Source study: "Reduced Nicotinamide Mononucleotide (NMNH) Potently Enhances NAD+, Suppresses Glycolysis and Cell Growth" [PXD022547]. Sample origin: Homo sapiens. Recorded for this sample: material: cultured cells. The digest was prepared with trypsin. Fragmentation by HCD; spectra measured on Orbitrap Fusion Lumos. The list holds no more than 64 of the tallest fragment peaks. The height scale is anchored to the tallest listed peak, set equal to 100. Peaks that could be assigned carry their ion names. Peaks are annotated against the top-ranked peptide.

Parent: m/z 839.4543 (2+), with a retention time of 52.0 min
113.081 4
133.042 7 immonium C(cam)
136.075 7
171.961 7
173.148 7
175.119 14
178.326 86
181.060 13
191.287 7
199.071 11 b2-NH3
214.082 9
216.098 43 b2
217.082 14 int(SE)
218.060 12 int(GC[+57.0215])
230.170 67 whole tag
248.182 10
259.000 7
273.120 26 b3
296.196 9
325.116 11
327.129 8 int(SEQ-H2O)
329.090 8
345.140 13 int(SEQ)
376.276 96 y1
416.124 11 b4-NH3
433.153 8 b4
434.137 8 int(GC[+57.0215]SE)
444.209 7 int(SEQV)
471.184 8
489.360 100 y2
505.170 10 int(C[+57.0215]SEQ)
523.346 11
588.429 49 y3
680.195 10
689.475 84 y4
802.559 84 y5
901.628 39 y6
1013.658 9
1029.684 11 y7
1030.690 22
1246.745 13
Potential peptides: {"SQGC[+57.0215]SEQVLTVLK[+229.1629]": "99%"}
Modified residues: carbamidomethylation on C4 and a TMT 6/10/11-plex tag on K13; Chemical formula: C68[13C]4H125N18[15N]O24S; Calculated mass: 1676.8970 Da; Matched intensity: 72%; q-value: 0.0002; Taxon: Homo sapiens; Measured neutral mass: 1676.894 Da; Order taken from the database: S1-Q2, S5-E6